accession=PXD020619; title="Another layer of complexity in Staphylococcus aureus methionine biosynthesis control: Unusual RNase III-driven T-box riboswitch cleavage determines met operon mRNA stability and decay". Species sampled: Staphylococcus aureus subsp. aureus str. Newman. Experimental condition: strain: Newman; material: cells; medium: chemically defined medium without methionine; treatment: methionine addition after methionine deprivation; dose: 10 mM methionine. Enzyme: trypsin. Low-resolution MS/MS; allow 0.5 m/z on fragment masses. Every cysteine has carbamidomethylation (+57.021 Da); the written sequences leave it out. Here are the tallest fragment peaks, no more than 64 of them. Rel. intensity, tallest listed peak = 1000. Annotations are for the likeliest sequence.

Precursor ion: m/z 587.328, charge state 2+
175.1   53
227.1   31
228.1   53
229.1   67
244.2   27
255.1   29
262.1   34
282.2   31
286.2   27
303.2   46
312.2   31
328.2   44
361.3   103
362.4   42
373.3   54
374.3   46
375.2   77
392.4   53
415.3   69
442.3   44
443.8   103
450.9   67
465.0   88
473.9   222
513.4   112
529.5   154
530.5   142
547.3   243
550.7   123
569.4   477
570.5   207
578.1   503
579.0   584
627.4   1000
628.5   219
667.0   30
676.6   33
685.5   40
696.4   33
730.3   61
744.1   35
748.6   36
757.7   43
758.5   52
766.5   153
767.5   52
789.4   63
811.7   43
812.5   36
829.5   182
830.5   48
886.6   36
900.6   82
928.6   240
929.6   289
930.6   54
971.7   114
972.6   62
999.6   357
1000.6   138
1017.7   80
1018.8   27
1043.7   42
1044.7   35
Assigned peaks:
- y1, 175.1
- y6, 627.4
- y7++, 392.4
- y8++, 473.9
- b4, 547.3
- b6, 758.5
- b7, 829.5
- b8, 928.6
- b9, 999.6
- y2-NH3, 229.1
- y3-NH3, 328.2
- y5-NH3, 513.4
- y7-NH3, 766.5
- y8-NH3, 929.6
- y9-NH3, 1043.7
- b3-H2O, 373.3
- b4-H2O, 529.5
- a8, 900.6
- p-H2O++, 578.1
- y6 M+1, 628.5
- y7-NH3 M+1, 767.5
- b7 M+1, 830.5
- y8-NH3 M+1, 930.6
- b9 M+1, 1000.6
- y9-NH3 M+1, 1044.7
Candidates, best first:
1. LNYRPNAVAR, 0.99
Mods: none | Theoretical neutral mass: 1172.6414 Da | Cleavages seen: 7 of 9 | Source protein: Catabolite control protein A (ccpA, P67655) | Protein positions: 44-53 | Species: Staphylococcus aureus | Measured neutral mass: 1172.641 Da